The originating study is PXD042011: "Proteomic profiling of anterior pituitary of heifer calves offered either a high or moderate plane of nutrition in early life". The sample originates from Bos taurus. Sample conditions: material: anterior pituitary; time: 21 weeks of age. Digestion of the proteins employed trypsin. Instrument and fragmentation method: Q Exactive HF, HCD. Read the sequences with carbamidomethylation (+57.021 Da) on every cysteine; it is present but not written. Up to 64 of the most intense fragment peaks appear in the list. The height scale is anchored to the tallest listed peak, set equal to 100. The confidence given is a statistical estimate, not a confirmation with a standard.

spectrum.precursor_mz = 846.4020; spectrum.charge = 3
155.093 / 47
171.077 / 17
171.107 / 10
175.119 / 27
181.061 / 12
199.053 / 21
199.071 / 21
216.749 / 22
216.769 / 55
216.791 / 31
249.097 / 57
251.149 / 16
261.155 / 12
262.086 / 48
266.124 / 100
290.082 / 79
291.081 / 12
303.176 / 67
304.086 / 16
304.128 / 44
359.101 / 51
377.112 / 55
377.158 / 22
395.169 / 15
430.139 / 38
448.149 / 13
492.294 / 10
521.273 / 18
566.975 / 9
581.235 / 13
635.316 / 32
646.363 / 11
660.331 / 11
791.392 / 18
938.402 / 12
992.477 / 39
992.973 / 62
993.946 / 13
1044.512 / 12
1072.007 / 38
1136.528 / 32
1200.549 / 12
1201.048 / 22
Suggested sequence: HQEGEIFDTEREKYEITEQR
Estimated confidence: strong, 90%
Molecular formula: C108H165N31O40 | Theoretical neutral mass: 2536.1830 Da | Precursor error: +0.5 ppm | Bond coverage: 8 of 19 | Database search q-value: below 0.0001 | Observed mass: 2536.184 Da
Annotation: 175.119 [y_1]; 249.097 [b_2-NH3]; 266.124 [b_2]; 303.176 [y_2]; 377.158 [b_3-H2O]; 395.169 [b_3]; 581.235 [b_5]; 646.363 [y_5]; 791.392 [y_12^2]; 938.402 [b_8-H2O]; 993.946 [b_16-H2O^2]; 1072.007 [y_17^2]; 1136.528 [y_18^2]; 1200.549 [y_19^2]; 1201.048 [y_19^2 M+1]